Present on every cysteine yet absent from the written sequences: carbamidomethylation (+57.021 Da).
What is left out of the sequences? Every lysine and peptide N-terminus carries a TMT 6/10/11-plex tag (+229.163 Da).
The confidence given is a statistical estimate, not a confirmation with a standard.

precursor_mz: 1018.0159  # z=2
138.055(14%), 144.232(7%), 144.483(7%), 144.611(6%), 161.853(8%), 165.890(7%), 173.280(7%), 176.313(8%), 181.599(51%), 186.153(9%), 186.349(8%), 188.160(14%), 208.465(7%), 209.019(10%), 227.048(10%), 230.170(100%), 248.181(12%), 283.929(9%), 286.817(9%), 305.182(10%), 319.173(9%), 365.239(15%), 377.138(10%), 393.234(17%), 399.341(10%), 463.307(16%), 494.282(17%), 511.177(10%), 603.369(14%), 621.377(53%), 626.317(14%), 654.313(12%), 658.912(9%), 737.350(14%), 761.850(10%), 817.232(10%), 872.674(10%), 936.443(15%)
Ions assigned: 463.307 [y2]; 621.377 [y4]; 393.234 [b1]; 494.282 [b2]; 654.313 [b3]; 603.369 [y4-H2O]; 737.350 [b4-CH4SO]; 936.443 [b6-CH4SO]; 365.239 [a1]; 626.317 [a3]; 230.170 [whole tag]
Peptide call: YTCM(+15.99)AQTVVDGTSK
Confidence in the match: 90%
PTMs: oxidation on M4
Chemical formula: C80[13C]8H145N19[15N]2O29S2
Calculated mass: 2034.0168 Da
Matched intensity: 50%
Cleavages seen: 5 of 13
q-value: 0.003
Organism: Rattus norvegicus
Observed mass: 2034.017 Da
Order not shown by the fragments: M4-D10, G11-T12, S13-K14

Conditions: The biological material was derived from Rattus norvegicus. The sample: material: whole brain. Digestion enzyme: trypsin. Fragmentation by HCD; spectra measured on Orbitrap Fusion.